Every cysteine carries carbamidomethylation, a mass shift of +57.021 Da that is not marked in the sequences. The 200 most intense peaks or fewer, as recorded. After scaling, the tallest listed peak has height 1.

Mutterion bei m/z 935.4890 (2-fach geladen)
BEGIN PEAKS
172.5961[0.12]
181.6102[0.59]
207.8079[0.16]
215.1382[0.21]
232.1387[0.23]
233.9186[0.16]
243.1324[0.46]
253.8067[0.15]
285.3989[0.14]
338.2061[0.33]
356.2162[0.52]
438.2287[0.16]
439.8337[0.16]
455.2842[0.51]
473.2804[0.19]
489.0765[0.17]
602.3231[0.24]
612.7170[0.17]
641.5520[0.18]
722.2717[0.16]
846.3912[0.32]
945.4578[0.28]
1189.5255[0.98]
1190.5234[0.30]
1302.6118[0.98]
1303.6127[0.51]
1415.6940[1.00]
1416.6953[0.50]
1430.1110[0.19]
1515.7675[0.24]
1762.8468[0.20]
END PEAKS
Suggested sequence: EILVIIDEVDEEGAIGR - high, 99%
Mods: none
Monoisotopic mass: 1868.9731 Da
Share of listed intensity explained: 72%
Bonds covered: 10 of 16
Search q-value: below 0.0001
Measured neutral mass: 1868.963 Da
Order not shown by the fragments: E1-I2, D7-E8, D10-E11, G13-I15, G16-R17
Peaks accounted for: 215.1382: a2, 232.1387: y2, 243.1324: b2, 338.2061: b3-H2O, 356.2162: b3, 455.2842: b4, 473.2804: y5, 602.3231: y6, 846.3912: y8, 945.4578: y9, 1189.5255: y11, 1190.5234: y11 iso1, 1302.6118: y12, 1303.6127: y12 iso1, 1415.6940: y13, 1416.6953: y13 iso1

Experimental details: The proteins underwent trypsin digestion. Tandem mass spectra were obtained on Orbitrap Fusion Lumos by means of HCD fragmentation.